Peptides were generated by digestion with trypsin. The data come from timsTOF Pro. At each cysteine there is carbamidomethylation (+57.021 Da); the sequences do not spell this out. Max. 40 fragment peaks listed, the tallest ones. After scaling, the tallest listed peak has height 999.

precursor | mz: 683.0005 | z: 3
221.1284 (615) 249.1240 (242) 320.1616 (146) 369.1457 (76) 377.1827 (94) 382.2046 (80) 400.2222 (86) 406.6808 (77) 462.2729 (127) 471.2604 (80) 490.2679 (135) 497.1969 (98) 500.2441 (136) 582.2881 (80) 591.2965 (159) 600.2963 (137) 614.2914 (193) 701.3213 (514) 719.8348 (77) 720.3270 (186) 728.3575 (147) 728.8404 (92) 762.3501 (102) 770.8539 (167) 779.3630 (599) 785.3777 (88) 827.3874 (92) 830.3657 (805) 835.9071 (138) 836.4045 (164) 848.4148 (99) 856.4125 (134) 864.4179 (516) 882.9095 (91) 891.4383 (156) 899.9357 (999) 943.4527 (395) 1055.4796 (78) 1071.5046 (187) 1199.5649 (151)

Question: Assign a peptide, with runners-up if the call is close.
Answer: TFAGLTQEQQLESNSHEK [high, 99%]

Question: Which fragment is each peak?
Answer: 221.1284 a2 | 249.1240 b2 | 320.1616 b3 | 377.1827 b4 | 400.2222 int GLTQ | 406.6808 y7-H2O²⁺ | 462.2729 a5 | 490.2679 b5 | 500.2441 y4 | 600.2963 y16³⁺ | 614.2914 y5 | 701.3213 y6 | 719.8348 y12-H2O²⁺ | 720.3270 y12-NH3²⁺ | 728.8404 y12²⁺ | 770.8539 y13-NH3²⁺ | 779.3630 y13²⁺ | 827.3874 y14-NH3²⁺ | 830.3657 y7 | 835.9071 y14²⁺ | 836.4045 y14²⁺ iso1 | 848.4148 b8 | 864.4179 y15²⁺ | 899.9357 y16²⁺ | 943.4527 y8 | 1071.5046 y9 | 1199.5649 y10